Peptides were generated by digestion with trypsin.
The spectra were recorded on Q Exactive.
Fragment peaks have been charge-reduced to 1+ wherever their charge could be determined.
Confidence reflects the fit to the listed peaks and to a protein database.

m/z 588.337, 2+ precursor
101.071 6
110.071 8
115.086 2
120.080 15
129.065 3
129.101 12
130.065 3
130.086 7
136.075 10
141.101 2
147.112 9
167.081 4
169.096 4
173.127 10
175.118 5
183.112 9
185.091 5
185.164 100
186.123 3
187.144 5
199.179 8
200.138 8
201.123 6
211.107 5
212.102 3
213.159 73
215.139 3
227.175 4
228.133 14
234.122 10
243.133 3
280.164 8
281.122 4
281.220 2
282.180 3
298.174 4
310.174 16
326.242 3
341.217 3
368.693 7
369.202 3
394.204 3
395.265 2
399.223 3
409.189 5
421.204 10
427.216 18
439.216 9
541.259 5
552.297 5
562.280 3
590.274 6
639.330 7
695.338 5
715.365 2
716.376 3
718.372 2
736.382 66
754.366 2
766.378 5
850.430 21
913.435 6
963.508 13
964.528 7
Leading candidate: VLLNPSIEYK, near certain
Chemical formula: C55H90N12O16; Theoretical neutral mass: 1174.6598 Da; Matched intensity: 79%; Backbone bonds with an ion: 8 of 9; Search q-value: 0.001; Residues the ladder does not order: V1-L2
Fragment ions: 129.101 (y1-H2O) | 130.086 (y1-NH3) | 136.075 (Y immonium) | 147.112 (y1) | 167.081 (int(PS-H2O)) | 173.127 (int(SI-CO)) | 183.112 (int(SI-H2O)) | 185.091 (int(PS)) | 185.164 (a2) | 199.179 (int(LL-CO)) | 200.138 (int(LN-CO)) | 201.123 (int(SI)) | 212.102 (int(NP)) | 213.159 (b2) | 215.139 (int(IE-CO)) | 227.175 (int(LL)) | 228.133 (int(LN)) | 243.133 (int(IE)) | 280.164 (int(PSI-H2O)) | 298.174 (int(PSI)) | 310.174 (y2) | 326.242 (b3) | 341.217 (int(LLN)) | 368.693 (y6++) | 421.204 (y3-H2O) | 427.216 (int(PSIE)) | 439.216 (y3) | 552.297 (y4) | 590.274 (int(PSIEY)) | 639.330 (y5) | 718.372 (y6-H2O) | 736.382 (y6) | 850.430 (y7) | 963.508 (y8)